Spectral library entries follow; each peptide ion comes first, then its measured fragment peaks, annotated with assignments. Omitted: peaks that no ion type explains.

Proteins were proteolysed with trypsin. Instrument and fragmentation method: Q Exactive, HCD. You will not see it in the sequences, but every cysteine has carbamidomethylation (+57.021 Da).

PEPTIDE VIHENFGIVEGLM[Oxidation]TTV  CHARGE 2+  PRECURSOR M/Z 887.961
> 185.1648 : 0.231 (a2)
> 201.1237 : 0.232 (y2-H2O)
> 219.1340 : 0.451 (y2)
> 286.1404 : 0.475 (internal-VEG)
> 300.1559 : 0.095 (internal-EGL)
> 302.1703 : 0.112 (y3-H2O)
> 318.1477 : 0.105 (internal-GLM[Oxidation])
> 350.2181 : 0.544 (b3)
> 381.1511 : 0.095 (internal-HEN)
> 399.2234 : 0.124 (internal-GIVE)
> 447.1924 : 0.110 (internal-EGLM[Oxidation])
> 449.2068 : 0.123 (y4-H2O)
> 479.2613 : 0.301 (b4)
> 593.3027 : 0.254 (b5)
> 740.3759 : 0.482 (b6)
> 797.3936 : 0.749 (b7)
> 882.4845 : 0.283 (a8)
> 910.4772 : 1.000 (b8)
> 1009.5469 : 0.449 (b9)
> 1138.5978 : 0.231 (b10)
> 1195.6100 : 0.582 (b11)
> 1308.6997 : 0.279 (b12)
> 1309.7034 : 0.357 (b12 iso1)
Posterior probability: 0.99

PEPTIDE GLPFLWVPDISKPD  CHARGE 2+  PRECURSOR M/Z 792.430
> 120.0810 : 0.441 (Imm-F)
> 143.1180 : 0.267 (a2)
> 171.1129 : 0.232 (b2)
> 213.0869 : 0.475 (y2-H2O)
> 231.0976 : 0.658 (y2)
> 268.1657 : 0.206 (b3)
> 312.1559 : 0.103 (internal-VPD)
> 326.1709 : 0.569 (internal-PDI)
> 329.2175 : 0.144 (internal-ISK)
> 358.2118 : 0.576 (internal-LPF)
> 359.1942 : 0.105 (y3)
> 387.2396 : 0.065 (a4)
> 413.2031 : 0.418 (internal-PDIS)
> 415.2331 : 0.384 (b4)
> 425.2392 : 0.087 (internal-VPDI)
> 446.2258 : 0.075 (y4)
> 500.3234 : 0.285 (a5)
> 528.3196 : 0.090 (b5)
> 541.2986 : 1.000 (y5-H2O)
> 544.2922 : 0.280 (internal-PFLW)
> 559.3092 : 0.180 (y5)
> 643.3618 : 0.212 (internal-PFLWV)
> 714.4020 : 0.142 (b6)
> 771.3875 : 0.822 (y7)
> 785.4763 : 0.079 (a7)
> 813.4655 : 0.096 (b7)
> 870.4551 : 0.257 (y8)
> 1056.5354 : 0.429 (y9)
> 1169.6306 : 0.068 (y10)
Posterior probability: 0.99

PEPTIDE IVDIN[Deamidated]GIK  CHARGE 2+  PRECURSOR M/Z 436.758
> 72.0814 : 0.133 (Imm-V)
> 84.0813 : 0.016 (Imm-K-NH3)
> 86.0970 : 1.000 (Imm-L/I)
> 129.1024 : 0.031 (y1-H2O)
> 130.0863 : 0.023 (y1-NH3)
> 147.1128 : 0.065 (y1)
> 185.1649 : 0.388 (a2)
> 201.1235 : 0.037 (internal-DI-CO)
> 213.1597 : 0.076 (b2)
> 229.1183 : 0.038 (internal-DI)
> 260.1966 : 0.019 (y2)
> 286.1398 : 0.019 (internal-IN[Deamidated]G)
> 317.2183 : 0.102 (y3)
> 328.1871 : 0.013 (b3)
> 344.1452 : 0.013 (internal-DIN[Deamidated])
> 401.1664 : 0.079 (internal-DIN[Deamidated]G)
> 432.2450 : 0.041 (y4)
> 545.3296 : 0.047 (y5)
> 660.3561 : 0.183 (y6)
> 759.4238 : 0.085 (y7)
Posterior probability: 0.98

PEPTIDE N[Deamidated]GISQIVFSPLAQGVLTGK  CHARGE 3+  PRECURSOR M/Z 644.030
> 143.1177 : 0.112 (internal-GI-CO)
> 147.1125 : 0.277 (y1)
> 171.1124 : 0.125 (internal-GI)
> 183.1490 : 0.319 (internal-PL-CO)
> 185.0919 : 0.107 (internal-SP)
> 185.1283 : 0.109 (internal-LA)
> 185.1650 : 0.159 (internal-IV-CO)
> 200.1028 : 0.123 (internal-AQ)
> 201.1231 : 1.000 (y4-NH3 2+)
> 204.1339 : 0.267 (y2)
> 211.1439 : 0.177 (internal-PL)
> 213.1593 : 0.203 (internal-IV)
> 216.0976 : 0.433 (internal-SQ)
> 242.1490 : 0.100 (internal-QI)
> 258.1447 : 0.173 (a3)
> 286.1390 : 0.300 (b3)
> 305.1815 : 0.437 (y3)
> 329.1815 : 0.269 (internal-ISQ)
> 355.1609 : 0.114 (b4-H2O)
> 410.2397 : 0.135 (internal-PLAQ)
> 418.2661 : 0.268 (y4)
> 428.2503 : 0.126 (internal-SQIV)
> 483.2202 : 0.125 (b5-H2O)
> 492.2980 : 0.284 (y10 2+)
> 574.3557 : 0.442 (y6)
> 614.3143 : 0.137 (b6)
> 685.3868 : 0.261 (y7-NH3)
> 702.4144 : 0.217 (y7)
> 713.3821 : 0.108 (b7)
> 773.4505 : 0.699 (y8)
> 886.5353 : 0.137 (y9)
> 983.5854 : 0.333 (y10)
> 1070.6216 : 0.101 (y11)
Posterior probability: 0.95